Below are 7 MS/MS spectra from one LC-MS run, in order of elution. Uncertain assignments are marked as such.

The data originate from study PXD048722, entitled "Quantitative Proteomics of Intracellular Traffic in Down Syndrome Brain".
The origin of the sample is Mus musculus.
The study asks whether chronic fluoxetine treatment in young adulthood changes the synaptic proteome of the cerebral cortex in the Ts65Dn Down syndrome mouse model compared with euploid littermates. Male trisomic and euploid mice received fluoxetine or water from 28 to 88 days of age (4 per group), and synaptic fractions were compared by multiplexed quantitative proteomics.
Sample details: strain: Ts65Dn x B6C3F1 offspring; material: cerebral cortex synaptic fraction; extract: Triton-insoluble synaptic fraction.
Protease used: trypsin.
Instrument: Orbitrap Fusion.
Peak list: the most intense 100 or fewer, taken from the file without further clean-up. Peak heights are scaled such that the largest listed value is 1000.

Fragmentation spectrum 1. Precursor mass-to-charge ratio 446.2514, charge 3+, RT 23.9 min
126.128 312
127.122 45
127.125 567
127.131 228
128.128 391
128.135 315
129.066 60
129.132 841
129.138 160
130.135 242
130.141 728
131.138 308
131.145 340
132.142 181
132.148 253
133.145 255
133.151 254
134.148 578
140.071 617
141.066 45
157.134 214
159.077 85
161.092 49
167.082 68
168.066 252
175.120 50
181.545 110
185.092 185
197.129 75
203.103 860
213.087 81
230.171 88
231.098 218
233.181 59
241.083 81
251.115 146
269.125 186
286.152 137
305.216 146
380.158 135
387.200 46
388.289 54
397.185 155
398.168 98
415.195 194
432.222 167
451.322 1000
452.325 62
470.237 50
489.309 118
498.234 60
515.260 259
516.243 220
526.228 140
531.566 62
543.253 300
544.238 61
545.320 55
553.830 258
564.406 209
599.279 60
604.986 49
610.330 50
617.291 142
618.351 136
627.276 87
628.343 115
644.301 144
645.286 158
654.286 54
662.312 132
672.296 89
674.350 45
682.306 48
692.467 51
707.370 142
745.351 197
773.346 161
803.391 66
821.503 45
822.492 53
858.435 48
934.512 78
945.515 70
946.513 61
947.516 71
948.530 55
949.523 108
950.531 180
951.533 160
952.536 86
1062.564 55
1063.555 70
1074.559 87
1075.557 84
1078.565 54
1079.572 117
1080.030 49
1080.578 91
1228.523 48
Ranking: {"TEEREQIK(tmtpro)": "99%"}
PTMs: a TMTpro tag on K8
What each peak is:
  451.322 y1
  564.406 y2
  692.467 y3
  821.503 y4
  489.309 y5++
  553.830 y6++
  618.351 y7++
  231.098 b2
  516.243 b4
  645.286 b5
  773.346 b6
  545.320 y6-NH3++
  213.087 b2-H2O
  498.234 b4-H2O
  627.276 b5-H2O
  203.103 a2
  617.291 a5
  745.351 a6
  397.185 internal EER-H2O
  415.195 internal EER
  543.253 internal EREQ
  544.238 internal EERE
  305.216 cleaved tag
  126.128 reporter ion
  127.122 reporter ion
  127.125 reporter ion
  127.131 reporter ion
  128.128 reporter ion
  128.135 reporter ion
  129.132 reporter ion
  129.138 reporter ion
  130.135 reporter ion
  130.141 reporter ion
  131.138 reporter ion
  131.145 reporter ion
  132.142 reporter ion
  132.148 reporter ion
  133.145 reporter ion
  133.151 reporter ion
  134.148 reporter ion
  452.325 y1 isotope

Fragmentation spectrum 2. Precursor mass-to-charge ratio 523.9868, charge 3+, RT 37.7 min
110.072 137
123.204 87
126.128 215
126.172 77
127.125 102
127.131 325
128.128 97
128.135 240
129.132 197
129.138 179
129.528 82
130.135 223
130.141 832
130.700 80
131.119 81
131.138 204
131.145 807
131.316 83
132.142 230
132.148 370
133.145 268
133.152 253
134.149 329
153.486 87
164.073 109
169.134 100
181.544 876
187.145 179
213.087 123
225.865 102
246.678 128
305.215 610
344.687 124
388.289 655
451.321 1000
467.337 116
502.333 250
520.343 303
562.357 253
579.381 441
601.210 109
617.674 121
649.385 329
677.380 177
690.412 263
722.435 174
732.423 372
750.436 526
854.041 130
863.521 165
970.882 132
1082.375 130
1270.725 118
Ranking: {"K(tmtpro)SETLQQK(tmtpro)": "90%"}
PTMs: a TMTpro tag on K1 and a TMTpro tag on K8 | Source protein: Microtubule-associated protein 1A (Map1a, Q9QYR6) | Protein's organism: Mus musculus
What each peak is:
  451.321 y1
  579.381 y2
  520.343 b2
  649.385 b3
  750.436 b4
  863.521 b5
  562.357 y2-NH3
  690.412 y3-NH3
  502.333 b2-H2O
  732.423 b4-H2O
  722.435 a4
  305.215 cleaved tag
  126.128 reporter ion
  127.125 reporter ion
  127.131 reporter ion
  128.128 reporter ion
  128.135 reporter ion
  129.132 reporter ion
  129.138 reporter ion
  130.135 reporter ion
  130.141 reporter ion
  131.138 reporter ion
  131.145 reporter ion
  132.142 reporter ion
  132.148 reporter ion
  133.145 reporter ion
  133.152 reporter ion
  134.149 reporter ion

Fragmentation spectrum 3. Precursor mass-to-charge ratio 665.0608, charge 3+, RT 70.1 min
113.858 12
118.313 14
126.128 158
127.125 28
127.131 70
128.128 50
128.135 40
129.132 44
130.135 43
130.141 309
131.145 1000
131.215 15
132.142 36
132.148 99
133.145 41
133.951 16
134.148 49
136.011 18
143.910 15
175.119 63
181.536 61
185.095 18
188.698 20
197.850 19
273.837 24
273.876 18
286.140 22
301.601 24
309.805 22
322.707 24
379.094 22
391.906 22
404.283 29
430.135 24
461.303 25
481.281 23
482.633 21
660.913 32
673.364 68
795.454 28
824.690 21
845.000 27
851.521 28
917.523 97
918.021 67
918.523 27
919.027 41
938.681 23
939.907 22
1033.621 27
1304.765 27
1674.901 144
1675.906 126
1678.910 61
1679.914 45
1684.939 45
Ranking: {"(tmtpro)-VGVEAK(tmtpro)QP(ox)NSAIR": "35%"}
What each peak is:
  175.119 y1
  673.364 y6
  1304.765 y9
  795.454 y12++
  404.283 b1
  461.303 b2
  660.913 b7++
  286.140 internal GVE
  126.128 reporter ion
  127.125 reporter ion
  127.131 reporter ion
  128.128 reporter ion
  128.135 reporter ion
  129.132 reporter ion
  130.135 reporter ion
  130.141 reporter ion
  131.145 reporter ion
  132.142 reporter ion
  132.148 reporter ion
  133.145 reporter ion
  134.148 reporter ion

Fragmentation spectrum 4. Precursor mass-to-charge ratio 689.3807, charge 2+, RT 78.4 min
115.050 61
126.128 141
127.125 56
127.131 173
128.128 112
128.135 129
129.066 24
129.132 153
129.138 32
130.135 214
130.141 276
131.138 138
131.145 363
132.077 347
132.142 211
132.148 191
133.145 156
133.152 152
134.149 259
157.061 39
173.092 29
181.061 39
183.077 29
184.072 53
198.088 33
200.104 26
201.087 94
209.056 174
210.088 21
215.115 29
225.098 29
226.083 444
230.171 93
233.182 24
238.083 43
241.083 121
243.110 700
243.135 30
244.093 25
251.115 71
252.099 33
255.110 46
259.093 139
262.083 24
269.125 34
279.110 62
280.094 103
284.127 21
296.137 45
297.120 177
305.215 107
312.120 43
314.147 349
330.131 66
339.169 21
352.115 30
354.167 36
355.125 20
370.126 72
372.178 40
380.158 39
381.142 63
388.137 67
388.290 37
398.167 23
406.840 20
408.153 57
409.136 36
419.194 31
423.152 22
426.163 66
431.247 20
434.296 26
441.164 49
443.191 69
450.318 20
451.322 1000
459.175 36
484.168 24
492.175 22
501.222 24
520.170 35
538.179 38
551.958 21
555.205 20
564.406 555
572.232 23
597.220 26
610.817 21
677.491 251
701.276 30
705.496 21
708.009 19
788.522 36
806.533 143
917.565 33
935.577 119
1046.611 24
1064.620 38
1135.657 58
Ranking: {"NQAEEELIK(tmtpro)": "99%"}
PTMs: a TMTpro tag on K9 | Source protein: Myc box-dependent-interacting protein 1 (Bin1, O08539) | Protein's organism: Mus musculus
What each peak is:
  451.322 y1
  564.406 y2
  677.491 y3
  806.533 y4
  935.577 y5
  1064.620 y6
  1135.657 y7
  243.110 b2
  314.147 b3
  443.191 b4
  572.232 b5
  701.276 b6
  434.296 y1-NH3
  788.522 y4-H2O
  917.565 y5-H2O
  1046.611 y6-H2O
  225.098 b2-H2O
  226.083 b2-NH3
  296.137 b3-H2O
  297.120 b3-NH3
  426.163 b4-NH3
  555.205 b5-NH3
  215.115 a2
  173.092 internal AE-CO
  183.077 internal AE-H2O
  200.104 internal QA
  201.087 internal AE
  241.083 internal EE-H2O
  243.135 internal EL
  259.093 internal EE
  312.120 internal AEE-H2O
  330.131 internal AEE
  354.167 internal EEL-H2O
  370.126 internal EEE-H2O
  372.178 internal EEL
  388.137 internal EEE
  459.175 internal AEEE
  501.222 internal EEEL
  305.215 cleaved tag
  126.128 reporter ion
  127.125 reporter ion
  127.131 reporter ion
  128.128 reporter ion
  128.135 reporter ion
  129.132 reporter ion
  129.138 reporter ion
  130.135 reporter ion
  130.141 reporter ion
  131.138 reporter ion
  131.145 reporter ion
  132.142 reporter ion
  132.148 reporter ion
  133.145 reporter ion
  133.152 reporter ion
  134.149 reporter ion

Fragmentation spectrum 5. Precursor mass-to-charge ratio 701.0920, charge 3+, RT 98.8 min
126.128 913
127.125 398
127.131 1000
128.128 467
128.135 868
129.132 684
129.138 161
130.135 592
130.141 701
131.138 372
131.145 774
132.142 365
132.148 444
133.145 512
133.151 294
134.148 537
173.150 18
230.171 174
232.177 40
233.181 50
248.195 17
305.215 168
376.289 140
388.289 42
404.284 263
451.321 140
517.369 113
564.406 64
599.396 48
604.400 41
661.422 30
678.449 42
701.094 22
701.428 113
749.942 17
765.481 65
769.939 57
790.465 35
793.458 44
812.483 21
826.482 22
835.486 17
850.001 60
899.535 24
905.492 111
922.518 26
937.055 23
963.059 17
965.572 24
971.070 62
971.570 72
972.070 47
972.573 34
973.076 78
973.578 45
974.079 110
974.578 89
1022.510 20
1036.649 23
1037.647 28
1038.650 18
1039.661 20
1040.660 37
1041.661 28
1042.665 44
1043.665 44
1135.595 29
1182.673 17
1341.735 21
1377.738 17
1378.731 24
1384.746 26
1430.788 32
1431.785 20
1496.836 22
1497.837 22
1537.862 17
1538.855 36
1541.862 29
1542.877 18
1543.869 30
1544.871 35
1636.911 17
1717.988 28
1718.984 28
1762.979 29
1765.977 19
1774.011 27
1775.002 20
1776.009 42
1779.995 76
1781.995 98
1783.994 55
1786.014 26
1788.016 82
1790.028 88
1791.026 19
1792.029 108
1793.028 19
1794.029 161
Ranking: {"(tmtpro)-VLSINVTATAMMIK(tmtpro) isolated at M+1": "85%", "(tmtpro)-VLSIN(deam)VTATAMMIK(tmtpro)": "5%"}
PTMs: a TMTpro tag on the N-terminus and a TMTpro tag on K14 | Source protein: Dehydrogenase/reductase SDR family member 4 (Dhrs4, Q99LB2) | Protein's organism: Mus musculus
What each peak is for the first candidate:
  451.321 y1
  564.406 y2
  826.482 y4
  404.284 b1
  517.369 b2
  604.400 b3
  376.289 a1
  305.215 cleaved tag
  126.128 reporter ion
  127.125 reporter ion
  127.131 reporter ion
  128.128 reporter ion
  128.135 reporter ion
  129.132 reporter ion
  129.138 reporter ion
  130.135 reporter ion
  130.141 reporter ion
  131.138 reporter ion
  131.145 reporter ion
  132.142 reporter ion
  132.148 reporter ion
  133.145 reporter ion
  133.151 reporter ion
  134.148 reporter ion

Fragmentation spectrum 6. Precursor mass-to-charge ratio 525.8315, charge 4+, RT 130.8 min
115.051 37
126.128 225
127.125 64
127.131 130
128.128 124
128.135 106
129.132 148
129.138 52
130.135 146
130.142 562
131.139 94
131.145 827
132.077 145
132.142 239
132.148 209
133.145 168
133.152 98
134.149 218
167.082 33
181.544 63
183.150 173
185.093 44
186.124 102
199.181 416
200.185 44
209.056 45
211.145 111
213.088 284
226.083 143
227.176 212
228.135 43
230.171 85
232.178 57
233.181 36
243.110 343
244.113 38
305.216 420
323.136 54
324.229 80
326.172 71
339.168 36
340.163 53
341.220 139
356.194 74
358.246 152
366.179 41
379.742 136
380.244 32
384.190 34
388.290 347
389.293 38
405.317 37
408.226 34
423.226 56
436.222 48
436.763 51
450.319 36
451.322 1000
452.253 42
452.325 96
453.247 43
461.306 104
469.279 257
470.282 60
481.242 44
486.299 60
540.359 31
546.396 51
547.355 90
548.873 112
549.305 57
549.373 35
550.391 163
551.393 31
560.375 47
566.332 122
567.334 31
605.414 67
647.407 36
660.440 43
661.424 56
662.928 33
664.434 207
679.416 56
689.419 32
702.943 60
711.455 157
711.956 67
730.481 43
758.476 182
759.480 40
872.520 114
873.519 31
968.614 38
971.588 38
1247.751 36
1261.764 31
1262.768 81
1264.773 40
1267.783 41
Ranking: {"LINQPLPDLK(tmtpro)NVK(tmtpro)": "99%"}
PTMs: a TMTpro tag on K10 and a TMTpro tag on K13 | Source protein: Microtubule-associated protein 2 (Map2, P20357) | Protein's organism: Mus musculus
What each peak is:
  451.322 y1
  550.391 y2
  664.434 y3
  548.873 y4++
  605.414 y5++
  662.928 y6++
  711.455 y7++
  227.176 b2
  341.220 b3
  469.279 b4
  566.332 b5
  679.416 b6
  647.407 y3-NH3
  540.359 y4-NH3++
  702.943 y7-NH3++
  452.253 b4-NH3
  549.305 b5-NH3
  199.181 a2
  326.172 internal LPD
  340.163 internal NQP
  356.194 internal INQ
  423.226 internal PLPD
  453.247 internal INQP
  660.440 internal LK(tmtpro)N
  661.424 internal DLK(tmtpro)
  758.476 internal PDLK(tmtpro)
  872.520 internal PDLK(tmtpro)N
  968.614 internal PLPDLK(tmtpro)
  971.588 internal PDLK(tmtpro)NV
  305.216 cleaved tag
  126.128 reporter ion
  127.125 reporter ion
  127.131 reporter ion
  128.128 reporter ion
  128.135 reporter ion
  129.132 reporter ion
  129.138 reporter ion
  130.135 reporter ion
  130.142 reporter ion
  131.139 reporter ion
  131.145 reporter ion
  132.142 reporter ion
  132.148 reporter ion
  133.145 reporter ion
  133.152 reporter ion
  134.149 reporter ion
  200.185 a2 isotope
  452.325 y1 isotope
  470.282 b4 isotope
  549.373 y4++ isotope
  551.393 y2 isotope
  567.334 b5 isotope
  711.956 y7++ isotope
  759.480 internal PDLK(tmtpro) isotope
  873.519 internal PDLK(tmtpro)N isotope

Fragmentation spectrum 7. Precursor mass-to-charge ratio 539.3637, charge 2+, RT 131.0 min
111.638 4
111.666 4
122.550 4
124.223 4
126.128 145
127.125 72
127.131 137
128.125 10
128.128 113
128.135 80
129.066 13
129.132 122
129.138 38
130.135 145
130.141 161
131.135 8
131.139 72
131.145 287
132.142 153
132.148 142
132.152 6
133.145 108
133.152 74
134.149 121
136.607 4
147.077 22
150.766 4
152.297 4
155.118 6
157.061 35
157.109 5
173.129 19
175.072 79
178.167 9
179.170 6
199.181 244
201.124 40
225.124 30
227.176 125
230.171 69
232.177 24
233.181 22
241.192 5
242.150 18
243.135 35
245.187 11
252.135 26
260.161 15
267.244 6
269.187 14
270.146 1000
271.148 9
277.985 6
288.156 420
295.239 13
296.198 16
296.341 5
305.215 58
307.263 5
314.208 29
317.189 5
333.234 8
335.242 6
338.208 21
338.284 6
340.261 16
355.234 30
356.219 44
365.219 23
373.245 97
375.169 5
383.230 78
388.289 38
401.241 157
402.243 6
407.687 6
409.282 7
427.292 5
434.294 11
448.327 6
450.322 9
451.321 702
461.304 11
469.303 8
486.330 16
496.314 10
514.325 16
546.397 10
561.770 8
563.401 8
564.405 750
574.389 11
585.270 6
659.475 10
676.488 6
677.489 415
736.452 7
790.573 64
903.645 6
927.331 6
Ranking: {"SSLIILK(tmtpro)": "98%"}
PTMs: a TMTpro tag on K7 | Source protein: Proteasome subunit alpha type-5 (Psma5, Q9Z2U1) | Protein's organism: Mus musculus
What each peak is:
  451.321 y1
  564.405 y2
  677.489 y3
  790.573 y4
  175.072 b2
  288.156 b3
  401.241 b4
  514.325 b5
  434.294 y1-NH3
  546.397 y2-H2O
  659.475 y3-H2O
  157.061 b2-H2O
  270.146 b3-H2O
  383.230 b4-H2O
  496.314 b5-H2O
  147.077 a2
  260.161 a3
  373.245 a4
  486.330 a5
  173.129 internal SL-CO
  199.181 internal LI-CO
  201.124 internal SL
  227.176 internal LI
  296.198 internal SLI-H2O
  314.208 internal SLI
  340.261 internal LII
  427.292 internal SLII
  305.215 cleaved tag
  126.128 reporter ion
  127.125 reporter ion
  127.131 reporter ion
  128.125 reporter ion
  128.128 reporter ion
  128.135 reporter ion
  129.132 reporter ion
  129.138 reporter ion
  130.135 reporter ion
  130.141 reporter ion
  131.135 reporter ion
  131.139 reporter ion
  131.145 reporter ion
  132.142 reporter ion
  132.148 reporter ion
  132.152 reporter ion
  133.145 reporter ion
  133.152 reporter ion
  134.149 reporter ion
  271.148 b3-H2O isotope
  402.243 b4 isotope